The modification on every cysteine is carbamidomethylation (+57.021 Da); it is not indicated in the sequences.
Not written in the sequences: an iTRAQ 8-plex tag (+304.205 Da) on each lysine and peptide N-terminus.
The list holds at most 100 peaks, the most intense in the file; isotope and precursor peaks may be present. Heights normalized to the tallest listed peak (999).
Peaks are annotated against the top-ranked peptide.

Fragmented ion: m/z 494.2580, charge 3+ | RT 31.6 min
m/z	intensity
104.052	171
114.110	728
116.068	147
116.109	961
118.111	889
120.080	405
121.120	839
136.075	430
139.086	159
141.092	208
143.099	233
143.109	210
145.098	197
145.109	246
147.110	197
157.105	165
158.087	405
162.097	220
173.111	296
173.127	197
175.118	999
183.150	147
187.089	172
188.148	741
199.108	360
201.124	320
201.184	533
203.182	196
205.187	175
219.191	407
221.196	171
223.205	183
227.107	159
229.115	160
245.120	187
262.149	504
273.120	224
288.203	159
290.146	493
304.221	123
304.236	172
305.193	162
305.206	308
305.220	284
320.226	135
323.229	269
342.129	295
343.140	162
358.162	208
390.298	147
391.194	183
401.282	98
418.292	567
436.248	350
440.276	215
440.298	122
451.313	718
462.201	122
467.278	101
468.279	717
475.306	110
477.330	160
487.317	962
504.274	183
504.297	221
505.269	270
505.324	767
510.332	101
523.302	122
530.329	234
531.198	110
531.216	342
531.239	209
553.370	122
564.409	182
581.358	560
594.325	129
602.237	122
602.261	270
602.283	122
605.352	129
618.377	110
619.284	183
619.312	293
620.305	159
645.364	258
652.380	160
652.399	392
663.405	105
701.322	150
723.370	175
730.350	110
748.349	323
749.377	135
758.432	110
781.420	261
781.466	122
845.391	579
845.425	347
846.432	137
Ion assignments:
  175.118 y1 +R
  262.149 y2 +S
  391.194 y3 +E
  504.274 y4 +L
  619.312 y5 +D
  748.349 y6 +E
  845.391 y7 +P
  418.292 b1 +L
  505.324 b2 +S
  245.120 y2-NH3
  602.283 y5-NH3
  730.350 y6-H2O
  487.317 b2-H2O
  390.298 a1
  477.330 a2
  342.129 int. PED
  104.052 M immonium
  114.110 reporter
  116.109 reporter
  118.111 reporter
  121.120 reporter
Suggested sequence: LSMPEDLESR (very high)
Monoisotopic mass: 1479.7546 Da
Precursor error: -1.6 ppm
Explained intensity: 35%
Bond coverage: 9 of 9
Precursor neutral mass: 1479.752 Da
Stretches of unproven order: none

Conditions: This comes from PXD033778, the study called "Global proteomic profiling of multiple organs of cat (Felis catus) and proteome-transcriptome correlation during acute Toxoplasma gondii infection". The sample was taken from Felis catus. Experimental condition: time: 7 days post-infection. Digestion: trypsin. MS used: TripleTOF 5600.